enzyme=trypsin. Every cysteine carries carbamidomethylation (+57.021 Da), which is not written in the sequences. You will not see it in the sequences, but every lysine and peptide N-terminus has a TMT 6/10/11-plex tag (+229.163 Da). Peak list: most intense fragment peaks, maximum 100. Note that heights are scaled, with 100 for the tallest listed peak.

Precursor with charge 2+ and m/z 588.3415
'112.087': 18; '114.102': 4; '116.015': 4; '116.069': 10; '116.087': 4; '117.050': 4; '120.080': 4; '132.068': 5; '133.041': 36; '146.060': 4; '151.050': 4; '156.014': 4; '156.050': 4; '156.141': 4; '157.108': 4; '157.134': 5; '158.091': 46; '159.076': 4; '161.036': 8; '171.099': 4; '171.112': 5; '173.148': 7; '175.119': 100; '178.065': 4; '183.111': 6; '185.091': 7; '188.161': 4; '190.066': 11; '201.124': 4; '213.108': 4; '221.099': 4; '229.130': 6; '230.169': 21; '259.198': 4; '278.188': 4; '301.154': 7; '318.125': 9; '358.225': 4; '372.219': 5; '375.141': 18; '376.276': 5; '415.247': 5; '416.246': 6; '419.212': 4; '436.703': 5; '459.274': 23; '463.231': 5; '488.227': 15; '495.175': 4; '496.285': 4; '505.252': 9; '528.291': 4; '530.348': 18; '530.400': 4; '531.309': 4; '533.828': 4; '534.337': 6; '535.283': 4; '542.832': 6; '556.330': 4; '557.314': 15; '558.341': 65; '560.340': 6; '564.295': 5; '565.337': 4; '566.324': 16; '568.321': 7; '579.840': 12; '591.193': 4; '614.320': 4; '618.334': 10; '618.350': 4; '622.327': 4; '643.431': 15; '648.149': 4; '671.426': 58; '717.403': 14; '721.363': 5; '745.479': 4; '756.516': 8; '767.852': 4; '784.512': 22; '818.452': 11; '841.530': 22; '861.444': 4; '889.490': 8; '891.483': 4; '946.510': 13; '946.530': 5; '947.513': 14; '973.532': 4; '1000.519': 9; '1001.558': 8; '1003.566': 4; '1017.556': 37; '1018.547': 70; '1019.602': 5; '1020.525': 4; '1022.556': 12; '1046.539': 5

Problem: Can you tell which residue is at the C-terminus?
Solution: Residue: arginine (R).

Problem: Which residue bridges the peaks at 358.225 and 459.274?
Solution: The gap equals 101.049 and corresponds to threonine (T), which has a residue mass of 101.048.

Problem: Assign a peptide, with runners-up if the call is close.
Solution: GATVILGCR (high, 99%)

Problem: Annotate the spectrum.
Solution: y1 (175.12) | b4 (558.34) | b5 (671.43) | y1-NH3 (158.09) | immonium C(cam) (133.04) | b3 (459.27) | b6 (784.51) | b7 (841.53) | whole tag (230.17) | immonium R-NH3 (112.09) | a4 (530.35) | y3-NH3 (375.14) | y4-NH3 (488.23) | a5 (643.43) | y6 (717.40) | y7 (818.45) | y5 (618.33) | y2-NH3 (318.13) | y4 (505.25) | a6 (756.52) | b8 (1001.56) | y8 (889.49) | y5-NH3^2 (301.15) | internal TV-H2O (183.11) | internal LG (171.11) | y1-H2O (157.11) | a1 (259.20) | internal TV (201.12) | b2 (358.23)